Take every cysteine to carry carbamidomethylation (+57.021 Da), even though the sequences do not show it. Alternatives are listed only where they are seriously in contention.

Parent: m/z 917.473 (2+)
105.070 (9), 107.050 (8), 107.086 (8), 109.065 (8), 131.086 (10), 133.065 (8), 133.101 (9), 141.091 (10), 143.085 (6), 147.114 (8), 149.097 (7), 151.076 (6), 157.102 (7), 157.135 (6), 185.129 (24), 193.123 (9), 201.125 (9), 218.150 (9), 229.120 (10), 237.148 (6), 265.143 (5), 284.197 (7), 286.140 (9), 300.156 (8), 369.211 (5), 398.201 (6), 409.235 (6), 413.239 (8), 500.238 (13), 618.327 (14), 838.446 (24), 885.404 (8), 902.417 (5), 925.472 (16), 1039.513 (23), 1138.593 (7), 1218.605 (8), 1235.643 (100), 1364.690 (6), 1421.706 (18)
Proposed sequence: LAVEGEPVNSPNYFVAK, probability 0.99
Modified residues: none
Elemental formula: C84H128N20O26
Calculated monoisotopic mass: 1832.9309 Da
Intensity explained: 68%
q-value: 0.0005
Organism: Saccharomyces cerevisiae
Measured neutral mass: 1832.931 Da
Specificity: one end was not made by the enzyme
Residues whose order the peaks leave open: L1-A2, P11-V15
Labelled peaks: [(1235.643, "y11"), (838.446, "y7"), (185.129, "b2"), (1039.513, "y9"), (1421.706, "y13"), (925.472, "y8"), (618.327, "y11 2+"), (229.120, "int(VE)"), (218.150, "y2"), (286.140, "int(VEG)"), (201.125, "y2-NH3"), (147.114, "y1"), (1218.605, "y11-NH3"), (413.239, "b4"), (300.156, "int(AVE)"), (284.197, "b3"), (1138.593, "y10"), (157.135, "a2"), (398.201, "int(PVNS)"), (1364.690, "y12")]

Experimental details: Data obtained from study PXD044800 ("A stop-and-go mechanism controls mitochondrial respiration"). This sample is of Saccharomyces cerevisiae origin. Sample conditions: material: mitochondria. Peptides were generated by digestion with trypsin. Analysis was carried out on Orbitrap Exploris 480.